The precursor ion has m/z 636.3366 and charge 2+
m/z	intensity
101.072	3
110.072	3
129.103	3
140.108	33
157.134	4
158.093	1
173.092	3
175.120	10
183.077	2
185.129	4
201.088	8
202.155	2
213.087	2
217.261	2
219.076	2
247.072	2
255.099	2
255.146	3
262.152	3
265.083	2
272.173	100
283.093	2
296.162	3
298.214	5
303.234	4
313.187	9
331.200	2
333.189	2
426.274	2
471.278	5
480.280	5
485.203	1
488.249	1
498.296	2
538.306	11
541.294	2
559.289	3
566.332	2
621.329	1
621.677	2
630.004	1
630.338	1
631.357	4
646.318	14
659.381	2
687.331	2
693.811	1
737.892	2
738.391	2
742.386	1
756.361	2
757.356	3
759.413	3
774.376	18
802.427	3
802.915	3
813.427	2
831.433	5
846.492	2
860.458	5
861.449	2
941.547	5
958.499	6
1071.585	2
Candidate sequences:
1) EALK(prop)QSATDPR	90%
Molecular formula: C53H90N16O20 | Share of listed intensity explained: 62% | Bond coverage: 8 of 10 | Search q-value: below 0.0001 | Protein's organism: Homo sapiens | Observed mass: 1270.659 Da
Ion assignments: 101.072 (Imm-Q); 157.134 (int(AL-28)); 158.093 (y1-17); 173.092 (a2); 175.120 (y1); 183.077 (b2-18); 185.129 (int(AL)); 201.088 (b2); 213.087 (int(DP)); 255.146 (y2-17); 272.173 (y2); 296.162 (b3-18); 298.214 (int(LK(prop))); 313.187 (int(K(prop)Q)); 426.274 (int(LK(prop)Q)); 480.280 (b4-18); 488.249 (y4); 498.296 (b4); 559.289 (y5); 646.318 (y6); 756.361 (y7-18); 757.356 (y7-17); 774.376 (y7); 958.499 (y8); 1071.585 (y9)

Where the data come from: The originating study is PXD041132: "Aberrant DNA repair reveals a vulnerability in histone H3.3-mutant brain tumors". organism=Homo sapiens. Experimental condition: strain: U2OS; material: cells (histone gel bands from total extract). Cleaved with trypsin. Data were collected with HCD fragmentation on Q Exactive HF.